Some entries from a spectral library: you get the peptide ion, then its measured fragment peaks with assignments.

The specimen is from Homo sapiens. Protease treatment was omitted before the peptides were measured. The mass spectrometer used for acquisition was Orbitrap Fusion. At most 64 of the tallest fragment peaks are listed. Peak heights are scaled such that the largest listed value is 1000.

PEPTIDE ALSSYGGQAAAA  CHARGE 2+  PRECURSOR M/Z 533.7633
-----
84.0432 -> I=18 immonium Q-NH3
84.0805 -> I=15
86.0963 -> I=113 immonium L/I
90.0551 -> I=45 y1
101.0709 -> I=15 immonium Q
110.0713 -> I=12
115.0865 -> I=17
129.1020 -> I=16
136.0757 -> I=35 immonium Y
143.0814 -> I=37 y2-H2O
157.1336 -> I=138 a2
161.0920 -> I=203 y2
173.4843 -> I=24
185.1284 -> I=93 b2
214.1186 -> I=14 y3-H2O
232.1290 -> I=18 y3
239.0955 -> I=23
243.1090 -> I=23 int GGQ
272.1607 -> I=29 b3
303.1678 -> I=15 y4
314.1458 -> I=13 int GGQA
320.1248 -> I=13
341.1826 -> I=20 b4-H2O
361.7106 -> I=17
385.1827 -> I=18
456.2201 -> I=28
494.2621 -> I=12 a5
504.2455 -> I=29 b5-H2O
522.2565 -> I=27 b5
529.2045 -> I=14
545.2687 -> I=46 y7
546.2305 -> I=12
553.3220 -> I=12
580.2361 -> I=13
633.2618 -> I=18
651.2729 -> I=36
653.3253 -> I=18
665.3912 -> I=12
686.2886 -> I=12
704.2999 -> I=13
708.3299 -> I=30 y8
722.3093 -> I=32
722.4163 -> I=12
746.3472 -> I=38 b8-H2O
764.3571 -> I=77 b8
775.3372 -> I=14
790.3824 -> I=12
793.3469 -> I=49
793.4856 -> I=64
795.3629 -> I=17 y9
817.3821 -> I=53 b9-H2O
821.4811 -> I=64
835.3939 -> I=202 b9
870.4120 -> I=18
882.3938 -> I=43 y10
888.4203 -> I=132 b10-H2O
906.4298 -> I=542 b10
906.5707 -> I=67
934.5636 -> I=59
959.4598 -> I=81 b11-H2O
977.4674 -> I=409 b11
1048.5049 -> I=43
1065.6603 -> I=1000
1066.5237 -> I=99
-----
Reliability: 0.99

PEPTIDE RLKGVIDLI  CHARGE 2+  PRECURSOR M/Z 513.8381
-----
84.0427 -> I=44
86.0961 -> I=385 immonium L/I
101.0706 -> I=24
102.0546 -> I=32
120.0803 -> I=20
129.1020 -> I=22
132.1013 -> I=153 y1
143.1176 -> I=14
157.1332 -> I=126
173.1281 -> I=14
173.4789 -> I=39
185.1279 -> I=84
197.1281 -> I=31
199.1074 -> I=39
199.1802 -> I=63
201.1231 -> I=28
227.1021 -> I=96
227.1752 -> I=108 y2-H2O
229.1179 -> I=17
241.0816 -> I=29
243.1336 -> I=105
258.1086 -> I=14
259.0922 -> I=16
261.1443 -> I=49
263.6946 -> I=14
320.2373 -> I=22
340.2592 -> I=35
356.1449 -> I=158
356.6609 -> I=25
357.1773 -> I=14
371.1918 -> I=32
389.2030 -> I=57
413.2021 -> I=41
422.2077 -> I=64
427.2183 -> I=21
434.2923 -> I=18
438.1584 -> I=22
448.7214 -> I=21
455.2129 -> I=90
472.2401 -> I=15
473.2540 -> I=40
473.7559 -> I=57
488.2705 -> I=15
526.3821 -> I=24 a5
540.2664 -> I=47
554.3766 -> I=15 b5
565.2593 -> I=15
583.2720 -> I=84
606.2488 -> I=256
639.3353 -> I=100
639.4662 -> I=21 a6
667.4612 -> I=24 b6
686.2056 -> I=85
695.2894 -> I=19
712.3143 -> I=130
719.3325 -> I=43
754.4931 -> I=18 a7
767.3937 -> I=70
782.4872 -> I=183 b7
825.3983 -> I=18
843.4086 -> I=166
895.5667 -> I=46 b8
896.4350 -> I=134
1026.6663 -> I=1000 prec
-----
Reliability: 0.95

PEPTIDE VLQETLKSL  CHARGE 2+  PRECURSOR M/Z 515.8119
-----
84.0808 -> I=33 immonium K-NH3
86.0963 -> I=221 immonium L/I
101.0709 -> I=38 immonium Q
110.0713 -> I=11
120.0807 -> I=22
129.1021 -> I=115
132.1021 -> I=33 y1
136.0758 -> I=120
173.1285 -> I=119
185.1649 -> I=118 a2
201.1237 -> I=63 y2-H2O
213.0871 -> I=15
213.1597 -> I=60 b2
219.1340 -> I=46 y2
242.1504 -> I=19
242.1868 -> I=17
249.1600 -> I=55
258.1090 -> I=17
277.1550 -> I=34
314.1715 -> I=32
341.1457 -> I=14 int QET-H2O
341.2184 -> I=20 b3
342.1296 -> I=15
347.2291 -> I=49 y3
359.1566 -> I=14 int QET
364.1870 -> I=14
454.2298 -> I=13
460.3131 -> I=20 y4
470.2628 -> I=11 b4
508.2874 -> I=16
530.3046 -> I=14
561.3609 -> I=33 y5
595.3207 -> I=58
603.2884 -> I=15
605.3054 -> I=24
606.3077 -> I=41
632.3516 -> I=16
666.3595 -> I=73
670.3418 -> I=18
672.3918 -> I=17 y6-H2O
684.3943 -> I=32 b6
687.3661 -> I=11
690.4030 -> I=78 y6
712.3989 -> I=12
716.3362 -> I=14
730.4205 -> I=55
752.3867 -> I=21
753.3847 -> I=80
782.4405 -> I=12
783.4362 -> I=18
788.3679 -> I=32
799.4464 -> I=34
800.4494 -> I=78 y7-H2O
801.4364 -> I=60 y7-NH3
812.4858 -> I=33 b7
818.4612 -> I=210 y7
827.4609 -> I=16
829.4202 -> I=130
899.5150 -> I=65 b8
912.4738 -> I=20
931.5449 -> I=56 y8
984.6067 -> I=14
1012.6012 -> I=67
1030.6140 -> I=1000 prec
-----
Reliability: 0.99

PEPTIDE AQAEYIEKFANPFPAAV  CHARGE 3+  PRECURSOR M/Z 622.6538
-----
115.0857 -> I=48 int AA-CO
118.0861 -> I=250 y1
120.0803 -> I=187 immonium F
129.1020 -> I=78
132.1017 -> I=33
136.0753 -> I=88 immonium Y
141.1020 -> I=82 int PA-CO
143.0812 -> I=37 int AA
143.1176 -> I=44
155.0816 -> I=36
157.1332 -> I=36
166.0500 -> I=41
169.0969 -> I=284 int PA
173.4803 -> I=155
183.0762 -> I=85 b2-NH3
189.1231 -> I=183 y2
194.4190 -> I=27
199.1802 -> I=26
200.1030 -> I=232 b2
202.4494 -> I=33
217.1334 -> I=95 int PF-CO
233.1649 -> I=51
240.1345 -> I=206 int PAA
245.1285 -> I=49 int PF
249.1608 -> I=40
258.1461 -> I=43 int EK
271.1400 -> I=93 b3
288.1342 -> I=84
292.9120 -> I=35
321.1316 -> I=85
323.1462 -> I=44
325.1630 -> I=38
357.2136 -> I=376 y4
364.1512 -> I=81 int AEY
400.1816 -> I=55 b4
413.2203 -> I=39 int PFPA
419.2300 -> I=66
527.1277 -> I=37
532.3119 -> I=43
536.6024 -> I=59
598.3680 -> I=500
616.9860 -> I=54
633.3110 -> I=81 b11^2+
649.3571 -> I=62
676.3298 -> I=45 b6
713.3923 -> I=161
741.3734 -> I=49
746.8628 -> I=100 b13-NH3^2+
826.4772 -> I=203
834.4234 -> I=53
840.3421 -> I=49
866.4324 -> I=73
875.4362 -> I=302
1066.5145 -> I=124
1151.5752 -> I=115 b10
1244.7065 -> I=303
1248.5974 -> I=78 b11-NH3
1265.6145 -> I=65 b11
1266.6167 -> I=499
1363.6781 -> I=164
1509.7365 -> I=410 b13
1677.8275 -> I=548 b15
1678.8306 -> I=1000 b15 13C
1748.8616 -> I=731 b16
-----
Reliability: 0.99

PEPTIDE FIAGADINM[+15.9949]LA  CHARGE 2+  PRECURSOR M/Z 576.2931
-----
86.0961 -> I=292 immonium L/I
87.0552 -> I=22 immonium N
120.0803 -> I=206 immonium F
129.1020 -> I=34
136.0756 -> I=36
148.0601 -> I=21
173.1280 -> I=47
173.4855 -> I=93
185.0921 -> I=24
195.1121 -> I=18
197.1278 -> I=28
201.1231 -> I=37
203.1389 -> I=64 y2
213.0878 -> I=23
233.1318 -> I=27
233.1648 -> I=305 a2
242.1499 -> I=36 int IAG
244.0929 -> I=19 int GAD
261.1596 -> I=159 b2
262.0853 -> I=65 int NM[+15.9949]
315.1300 -> I=57 int AGAD
332.1967 -> I=35 b3
332.6326 -> I=18
342.1292 -> I=28
347.1564 -> I=69
348.1132 -> I=18
350.1731 -> I=31 y3
358.1977 -> I=23
382.2085 -> I=18
434.2307 -> I=32
455.2503 -> I=224
460.2550 -> I=42 b5
464.2183 -> I=65 y4
483.7657 -> I=23
509.7518 -> I=22
517.7737 -> I=42
531.7691 -> I=71
533.8040 -> I=53
536.7162 -> I=20
542.2599 -> I=24
554.0236 -> I=23
557.2700 -> I=22 b6-H2O
564.9136 -> I=22
566.2721 -> I=24
597.2906 -> I=32
605.3411 -> I=27
618.2548 -> I=41
640.3582 -> I=28
672.2698 -> I=22
688.3649 -> I=104 b7
689.2934 -> I=64
689.8938 -> I=26
692.3246 -> I=35 y6
696.3578 -> I=127
802.4081 -> I=75 b8
820.3914 -> I=36 y8
822.7462 -> I=25
827.4279 -> I=27 y9-CH4SO
891.4243 -> I=53 y9
909.4594 -> I=67
949.4447 -> I=1000 b9
967.5248 -> I=37
1062.5327 -> I=34 b10
1151.5901 -> I=193
-----
Reliability: 0.99